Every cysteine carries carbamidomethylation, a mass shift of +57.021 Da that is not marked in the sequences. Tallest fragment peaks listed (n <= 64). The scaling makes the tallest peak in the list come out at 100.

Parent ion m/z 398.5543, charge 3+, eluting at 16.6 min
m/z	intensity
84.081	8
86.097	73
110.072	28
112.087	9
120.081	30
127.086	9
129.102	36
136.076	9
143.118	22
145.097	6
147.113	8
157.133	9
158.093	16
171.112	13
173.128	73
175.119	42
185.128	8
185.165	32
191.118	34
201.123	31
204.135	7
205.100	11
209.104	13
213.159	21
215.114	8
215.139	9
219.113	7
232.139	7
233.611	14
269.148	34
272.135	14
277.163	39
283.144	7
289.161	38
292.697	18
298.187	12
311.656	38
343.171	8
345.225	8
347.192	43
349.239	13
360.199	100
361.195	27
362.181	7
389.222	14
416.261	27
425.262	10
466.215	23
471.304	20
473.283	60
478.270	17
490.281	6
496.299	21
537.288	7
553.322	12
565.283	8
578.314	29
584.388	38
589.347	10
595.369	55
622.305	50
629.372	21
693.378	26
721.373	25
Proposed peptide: DRHGVGVLAGGR - 99%
Matched intensity: 47%
Backbone bonds with an ion: 10 of 11
Observed mass: 1192.641 Da
Order not fixed by the main ion series: D1-R2
Fragment ions: y1 = 175.119 | y2 = 232.139 | y3 = 289.161 | y4 = 360.199 | y5 = 473.283 | y7 = 629.372 | b2 = 272.135 | b3++ = 205.100 | b4 = 466.215 | b4++ = 233.611 | b5 = 565.283 | b5++ = 283.144 | b6 = 622.305 | b6++ = 311.656 | b7 = 721.373 | y1-NH3 = 158.093 | y2-NH3 = 215.114 | y4-NH3 = 343.171 | a5 = 537.288 | a7 = 693.378 | int(LA-CO) = 157.133 | int(LA) = 185.128 | int(VL-CO) = 185.165 | int(VL) = 213.159 | immonium L/I = 86.097 | immonium H = 110.072 | immonium R-NH3 = 112.087

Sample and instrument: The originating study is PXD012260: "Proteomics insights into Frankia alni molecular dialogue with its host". Derived from Frankia alni ACN14a. Recorded for this sample: strain: ACN14a. Peptides were generated by digestion with trypsin. These spectra were measured on Q Exactive.